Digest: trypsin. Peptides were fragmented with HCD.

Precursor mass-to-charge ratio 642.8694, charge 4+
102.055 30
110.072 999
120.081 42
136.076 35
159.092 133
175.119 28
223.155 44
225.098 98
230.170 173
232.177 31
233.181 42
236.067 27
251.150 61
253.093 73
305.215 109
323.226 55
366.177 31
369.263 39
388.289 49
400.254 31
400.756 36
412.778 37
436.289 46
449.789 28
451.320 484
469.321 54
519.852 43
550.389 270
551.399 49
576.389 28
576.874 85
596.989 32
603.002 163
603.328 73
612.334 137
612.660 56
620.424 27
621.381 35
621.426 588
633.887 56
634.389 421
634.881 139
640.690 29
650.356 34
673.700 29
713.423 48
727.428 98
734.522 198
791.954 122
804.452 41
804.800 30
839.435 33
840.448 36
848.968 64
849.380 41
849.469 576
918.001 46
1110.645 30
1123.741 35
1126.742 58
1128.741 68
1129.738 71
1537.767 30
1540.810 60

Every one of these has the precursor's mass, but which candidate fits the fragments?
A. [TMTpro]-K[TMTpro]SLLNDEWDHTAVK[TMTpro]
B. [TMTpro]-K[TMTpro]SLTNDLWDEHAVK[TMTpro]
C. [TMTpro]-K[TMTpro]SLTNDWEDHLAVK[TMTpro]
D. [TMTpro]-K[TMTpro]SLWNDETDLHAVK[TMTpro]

[TMTpro]-K[TMTpro]SLTNDWEDHLAVK[TMTpro], candidate C. Number of matched b and y ions: 7 for A, 10 for B, 17 for C and 10 for D.

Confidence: confident, 99%
Explained peaks:
mz,ion
110.07,immonium H
621.43,y3
849.47,b9²⁺
451.32,y1
634.39,b6²⁺
550.39,y2
734.52,y4
612.33,b10³⁺
159.09,immonium W
791.95,b8²⁺
727.43,b7²⁺
576.87,b5²⁺
469.32,b3²⁺
436.29,y5²⁺
918.00,b10²⁺
519.85,b4²⁺
369.26,b1²⁺
412.78,b2²⁺
840.45,b9-H2O²⁺
102.06,immonium E
673.70,b12³⁺